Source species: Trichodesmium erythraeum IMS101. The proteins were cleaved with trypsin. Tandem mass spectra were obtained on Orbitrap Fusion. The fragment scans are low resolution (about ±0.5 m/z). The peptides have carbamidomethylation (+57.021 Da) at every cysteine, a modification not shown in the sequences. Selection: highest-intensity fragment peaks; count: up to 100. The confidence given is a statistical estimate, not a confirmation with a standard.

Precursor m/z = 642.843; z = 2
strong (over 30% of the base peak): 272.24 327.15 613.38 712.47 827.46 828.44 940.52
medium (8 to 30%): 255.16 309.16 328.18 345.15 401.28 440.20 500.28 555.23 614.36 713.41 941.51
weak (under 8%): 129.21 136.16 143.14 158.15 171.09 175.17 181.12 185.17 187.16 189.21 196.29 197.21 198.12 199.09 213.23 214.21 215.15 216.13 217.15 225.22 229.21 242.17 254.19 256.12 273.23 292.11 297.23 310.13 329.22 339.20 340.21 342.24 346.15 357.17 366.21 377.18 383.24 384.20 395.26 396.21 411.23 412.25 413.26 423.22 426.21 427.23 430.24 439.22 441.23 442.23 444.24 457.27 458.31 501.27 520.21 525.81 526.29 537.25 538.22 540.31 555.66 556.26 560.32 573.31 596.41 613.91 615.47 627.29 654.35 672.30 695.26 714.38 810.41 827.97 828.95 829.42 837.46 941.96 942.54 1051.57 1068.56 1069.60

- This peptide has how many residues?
  Residues: 11.

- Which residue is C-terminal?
  Arginine [R].

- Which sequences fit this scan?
  - ESQIDVIVEPR (prob. 99%)

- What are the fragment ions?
  y1 at 175.17 | a2 at 189.21 | b2-H2O at 199.09 | y2-NH3 at 255.16 | y2 at 272.24 | b3-H2O at 327.15 | b3 at 345.15 | y3-NH3 at 384.20 | y3 at 401.28 | b4-H2O at 440.20 | b4 at 458.31 | y4 at 500.28 | y4 iso1 at 501.27 | b5-H2O at 555.23 | b5 at 573.31 | y5 at 613.38 | y6 at 712.47 | y6 iso1 at 713.41 | y7 at 827.46 | y8 at 940.52 | y8 iso1 at 941.51 | y9-NH3 at 1051.57 | y9 at 1068.56 | y9 iso1 at 1069.60

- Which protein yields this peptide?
  Glycosyl transferase, family 9 (Tery_0610, Q118M0), residues 30 to 40.